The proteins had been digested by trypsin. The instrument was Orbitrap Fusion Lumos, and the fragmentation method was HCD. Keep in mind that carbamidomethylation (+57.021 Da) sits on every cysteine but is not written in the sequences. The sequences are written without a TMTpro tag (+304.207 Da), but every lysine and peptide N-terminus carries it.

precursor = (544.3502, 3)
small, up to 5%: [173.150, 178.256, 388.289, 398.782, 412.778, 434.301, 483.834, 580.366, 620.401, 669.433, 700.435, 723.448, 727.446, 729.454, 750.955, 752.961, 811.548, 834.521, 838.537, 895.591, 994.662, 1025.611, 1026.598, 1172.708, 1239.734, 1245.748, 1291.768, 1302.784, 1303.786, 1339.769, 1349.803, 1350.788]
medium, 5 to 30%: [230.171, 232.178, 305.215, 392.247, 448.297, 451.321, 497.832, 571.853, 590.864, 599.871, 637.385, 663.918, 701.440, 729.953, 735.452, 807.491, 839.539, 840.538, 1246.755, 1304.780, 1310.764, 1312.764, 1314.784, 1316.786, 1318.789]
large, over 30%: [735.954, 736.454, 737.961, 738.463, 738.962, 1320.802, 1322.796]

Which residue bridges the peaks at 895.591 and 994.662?
That is a gap of 99.071, so it matches valine (V) (residue mass 99.068).

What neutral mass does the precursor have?
Result 1630.029 Da; calc: (m/z − 1.00728) × 3.

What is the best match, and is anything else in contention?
{"SKAVGEK": "confident"}

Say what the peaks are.
736.454  y4
637.385  y3
451.321  y1
448.297  b3^2
305.215  tag ion
497.832  b4^2
807.491  y5
590.864  b6^2
392.247  b1
412.778  b2^2
620.401  y6^2
580.366  y2
895.591  b3
994.662  b4